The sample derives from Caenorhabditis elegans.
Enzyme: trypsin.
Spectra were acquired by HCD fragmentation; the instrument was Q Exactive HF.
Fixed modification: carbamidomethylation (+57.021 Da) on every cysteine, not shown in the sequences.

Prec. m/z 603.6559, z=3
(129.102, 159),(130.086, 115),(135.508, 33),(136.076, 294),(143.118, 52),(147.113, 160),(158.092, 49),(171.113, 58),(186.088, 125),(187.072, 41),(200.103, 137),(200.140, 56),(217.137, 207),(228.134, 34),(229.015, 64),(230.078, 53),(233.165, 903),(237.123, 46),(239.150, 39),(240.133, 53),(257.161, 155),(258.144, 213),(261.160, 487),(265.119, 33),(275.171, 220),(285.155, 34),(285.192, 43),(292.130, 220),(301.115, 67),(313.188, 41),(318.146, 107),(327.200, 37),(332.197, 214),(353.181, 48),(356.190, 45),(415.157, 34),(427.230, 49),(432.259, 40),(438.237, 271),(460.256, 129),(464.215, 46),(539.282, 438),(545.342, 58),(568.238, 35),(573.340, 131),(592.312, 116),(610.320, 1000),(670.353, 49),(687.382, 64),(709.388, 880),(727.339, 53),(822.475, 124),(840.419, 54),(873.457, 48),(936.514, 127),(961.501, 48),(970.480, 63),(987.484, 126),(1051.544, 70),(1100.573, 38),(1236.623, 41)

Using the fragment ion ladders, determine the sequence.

From precursor m/z 603.6559 and charge 3+, the neutral mass comes to 1807.946 Da.

The y-ion series, read from the C-terminus, with a start of 19.018 (water plus a proton):
y1 147.113: +128.095 = K
y2 275.171: +128.058 = Q
y3 438.237: +163.066 = Y
y4 539.282: +101.045 = T
y5 610.320: +71.038 = A
y6 709.388: +99.068 = V
y7 822.475: +113.087 = L/I
y8 936.514: +114.039 = N
y9 1051.544: +115.030 = D
y11 1236.623: +185.079 = a gap that may be A + N, or G + Q (this step gives no order)
Intact peptide (MH+) less the final y ion: 572.33 = a gap, left open

The b series is read from the N-terminus and starts from a proton (1.007):
b2 261.160: +260.153 = a gap that may be F + L/I (this step gives no order)
b3 332.197: +71.037 = A
b(n) 460.256: +128.059 = a gap that may be Q, or A + G (this step gives no order)
b(n) 573.340: +113.084 = L/I
b(n) 687.382: +114.042 = N
b(n) 987.484: +300.102 = a gap, left open
b(n) 1100.573: +113.089 = L/I

The complement of y 1051.544 lies 71.03 from b 687.382: A

Putting the steps together: [260.153]A[128.059]LNADNLVATYQK. This is not a full sequence. L is written for L/I.

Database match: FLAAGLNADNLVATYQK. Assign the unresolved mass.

FL weighs 260.152, for the gap of 260.153.
AG weighs 128.059, for the gap of 128.059.
Calculated mass 1807.947 Da; observed 1807.946 Da.

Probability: 99%
Peak annotations: y1 = 147.11; y2 = 275.17; y3 = 438.24; y4 = 539.28; y5 = 610.32; y6 = 709.39; y7 = 822.48; y8 = 936.51; y9 = 1051.54; y11 = 1236.62; b2 = 261.16; b3 = 332.20; b5 = 460.26; b6 = 573.34; b7 = 687.38; b10 = 987.48; b11 = 1100.57; y1-H2O = 129.10; y1-NH3 = 130.09; y2-H2O = 257.16; y2-NH3 = 258.14; y5-H2O = 592.31; b7-NH3 = 670.35; a2 = 233.17; a5 = 432.26; a6 = 545.34; GL-CO internal = 143.12; NA-CO internal = 158.09; GL internal = 171.11; NA internal = 186.09; AD internal = 187.07; AAG internal = 200.10; LN-CO internal = 200.14; LN internal = 228.13; DN internal = 230.08; TY-CO internal = 237.12; TY internal = 265.12; GLN internal = 285.16; YQ internal = 292.13; NAD internal = 301.12; LAAG internal = 313.19; NLV internal = 327.20; AGLN internal = 356.19; NADN internal = 415.16; ATYQ internal = 464.22; imm. Y = 136.08